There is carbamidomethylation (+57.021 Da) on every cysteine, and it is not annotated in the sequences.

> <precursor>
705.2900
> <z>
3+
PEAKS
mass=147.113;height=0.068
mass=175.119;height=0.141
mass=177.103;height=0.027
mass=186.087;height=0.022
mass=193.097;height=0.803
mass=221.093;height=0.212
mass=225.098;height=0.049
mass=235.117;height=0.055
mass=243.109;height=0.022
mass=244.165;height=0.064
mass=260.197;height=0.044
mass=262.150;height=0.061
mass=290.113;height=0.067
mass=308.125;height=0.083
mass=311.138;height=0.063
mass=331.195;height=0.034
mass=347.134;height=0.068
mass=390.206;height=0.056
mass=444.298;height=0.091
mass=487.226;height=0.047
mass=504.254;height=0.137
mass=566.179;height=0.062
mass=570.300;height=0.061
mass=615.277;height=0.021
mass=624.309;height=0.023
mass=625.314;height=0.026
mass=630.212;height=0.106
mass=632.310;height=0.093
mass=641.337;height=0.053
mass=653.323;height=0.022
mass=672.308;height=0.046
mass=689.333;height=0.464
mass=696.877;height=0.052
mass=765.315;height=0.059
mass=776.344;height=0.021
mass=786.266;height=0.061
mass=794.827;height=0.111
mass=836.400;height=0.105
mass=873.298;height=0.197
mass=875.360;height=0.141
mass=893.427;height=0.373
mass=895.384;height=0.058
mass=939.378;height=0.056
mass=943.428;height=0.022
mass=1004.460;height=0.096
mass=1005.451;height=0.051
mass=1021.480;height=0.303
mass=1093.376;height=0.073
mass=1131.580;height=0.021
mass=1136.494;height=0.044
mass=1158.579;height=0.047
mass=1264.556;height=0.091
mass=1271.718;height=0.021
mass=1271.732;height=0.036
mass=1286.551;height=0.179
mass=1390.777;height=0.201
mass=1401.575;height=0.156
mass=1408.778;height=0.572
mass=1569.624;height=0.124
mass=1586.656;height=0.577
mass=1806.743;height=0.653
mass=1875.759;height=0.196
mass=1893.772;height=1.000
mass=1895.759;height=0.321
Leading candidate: GYSGYGQDQDQGFGQNQSR and a sodium ion in place of a proton (+21.982 Da), position not fixed by the fragments
How sure: 90%
Neutral mass: 2112.848 Da
Interpreted peaks: y1 175.119, int GQ 186.087, a2 193.097, b2 221.093, int QN 243.109, y2 262.150, b3-H2O 290.113, b3 308.125, b4-H2O 347.134, y3 390.206, y4-NH3 487.226, y4 504.254, y5-NH3 615.277, y5 632.310, y6-NH3 672.308, y6 689.333, y13 2+ 765.315, y7 836.400, y15 2+ 875.360, y8 893.427, y9-NH3 1004.460, y9 1021.480, b10 1093.376, y10 1136.494, y11 1264.556, y12 1401.575, y14-NH3 1569.624, y14 1586.656, y16 1806.743, y17-H2O 1875.759, y17 1893.772

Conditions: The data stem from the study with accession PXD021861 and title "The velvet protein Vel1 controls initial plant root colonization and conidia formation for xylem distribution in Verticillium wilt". Sample origin: Verticillium dahliae JR2. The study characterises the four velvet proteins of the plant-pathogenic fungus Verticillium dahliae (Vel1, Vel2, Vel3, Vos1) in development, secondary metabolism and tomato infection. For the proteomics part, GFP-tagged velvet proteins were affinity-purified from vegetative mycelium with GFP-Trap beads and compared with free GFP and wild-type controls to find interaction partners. Conditions of this sample: strain: JR2; material: mycelium; medium: potato dextrose medium; time: 72 h growth; extract: GFP-Trap affinity pull-down. The protease here was trypsin. Data were collected on Q Exactive HF. Processing: isotope clusters collapsed and converted to charge 1; other peaks left as measured.